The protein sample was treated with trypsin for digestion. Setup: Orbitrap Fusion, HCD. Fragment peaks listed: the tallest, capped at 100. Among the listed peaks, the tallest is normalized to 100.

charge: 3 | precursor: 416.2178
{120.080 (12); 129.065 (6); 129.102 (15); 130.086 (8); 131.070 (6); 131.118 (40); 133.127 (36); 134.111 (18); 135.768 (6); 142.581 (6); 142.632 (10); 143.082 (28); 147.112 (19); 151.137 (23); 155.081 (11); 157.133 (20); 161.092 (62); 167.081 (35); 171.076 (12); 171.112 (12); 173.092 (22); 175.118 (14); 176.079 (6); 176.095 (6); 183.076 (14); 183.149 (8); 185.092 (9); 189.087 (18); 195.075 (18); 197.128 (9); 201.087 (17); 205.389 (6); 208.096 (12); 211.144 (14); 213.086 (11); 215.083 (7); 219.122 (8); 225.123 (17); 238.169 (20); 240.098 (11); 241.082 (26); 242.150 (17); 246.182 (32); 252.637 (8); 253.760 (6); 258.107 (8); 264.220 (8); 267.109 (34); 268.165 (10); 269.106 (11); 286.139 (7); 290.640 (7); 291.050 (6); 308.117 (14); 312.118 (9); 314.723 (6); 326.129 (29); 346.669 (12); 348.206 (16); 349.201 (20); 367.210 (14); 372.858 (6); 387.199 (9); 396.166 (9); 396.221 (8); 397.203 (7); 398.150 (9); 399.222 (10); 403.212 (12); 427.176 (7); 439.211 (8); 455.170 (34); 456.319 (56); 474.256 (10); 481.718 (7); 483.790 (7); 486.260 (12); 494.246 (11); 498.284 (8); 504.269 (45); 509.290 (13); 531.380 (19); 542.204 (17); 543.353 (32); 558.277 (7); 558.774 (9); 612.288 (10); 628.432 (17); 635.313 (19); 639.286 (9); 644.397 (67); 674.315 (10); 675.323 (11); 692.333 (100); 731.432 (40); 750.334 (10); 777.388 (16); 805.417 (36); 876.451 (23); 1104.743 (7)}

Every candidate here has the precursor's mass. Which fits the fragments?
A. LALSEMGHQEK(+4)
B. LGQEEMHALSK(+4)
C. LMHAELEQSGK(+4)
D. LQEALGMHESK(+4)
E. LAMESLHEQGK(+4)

The answer is D. How many b and y ions does each candidate match? 1 for A, 3 for B, 1 for C, 12 for D and 1 for E.

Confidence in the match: 99%
Fragment ions: 133.127 = y1-H2O, 134.111 = y1-NH3, 151.137 = y1, 225.123 = b2-NH3, 238.169 = y2, 242.150 = b2, 252.637 = y4^2+, 326.129 = internal-GMH, 346.669 = y6^2+, 349.201 = y3-H2O, 367.210 = y3, 398.150 = internal-MHE, 403.212 = y7^2+, 439.211 = internal-LGMH, 455.170 = internal-GMHE, 486.260 = y4-H2O, 494.246 = y9-H2O^2+, 504.269 = y4, 558.277 = y10-H2O^2+, 558.774 = y10-NH3^2+, 635.313 = y5, 674.315 = y6-H2O, 692.333 = y6, 805.417 = y7, 876.451 = y8